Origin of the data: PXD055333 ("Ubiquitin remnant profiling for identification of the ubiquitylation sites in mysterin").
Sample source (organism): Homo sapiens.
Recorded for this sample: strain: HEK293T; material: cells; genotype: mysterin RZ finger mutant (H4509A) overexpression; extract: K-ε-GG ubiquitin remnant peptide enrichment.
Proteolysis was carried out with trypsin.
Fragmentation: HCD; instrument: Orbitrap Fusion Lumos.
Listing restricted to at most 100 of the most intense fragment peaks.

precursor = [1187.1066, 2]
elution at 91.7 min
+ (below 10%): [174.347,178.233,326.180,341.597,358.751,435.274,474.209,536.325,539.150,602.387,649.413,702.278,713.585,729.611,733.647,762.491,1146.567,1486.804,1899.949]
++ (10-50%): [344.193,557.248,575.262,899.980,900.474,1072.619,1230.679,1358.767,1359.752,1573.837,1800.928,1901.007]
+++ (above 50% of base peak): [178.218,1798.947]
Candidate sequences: {"AC(cam)K(gg)TPQSQQSAYFLLTLFR": "very high, 99%"}
Modified residues: carbamidomethylation on C2 and a diglycine remnant of ubiquitin on K3
Molecular formula: C106H165N29O31S
Calculated monoisotopic mass: 2372.1947 Da
Precursor mass error: +1.7 ppm
Explained intensity: 52%
Cleavages seen: 11 of 18
Protein match: E3 ubiquitin-protein ligase RNF213 (RNF213, Q63HN8)
Identified fragments:
mz,ion
344.193,internal K(gg)T
435.274,y3
474.209,b3
536.325,y4
557.248,b4-18
575.262,b4
649.413,y5
762.491,y6
899.980,y15^2
900.474,y15^2+i
1072.619,y8
1230.679,y10
1358.767,y11
1486.804,y12
1573.837,y13
1798.947,y15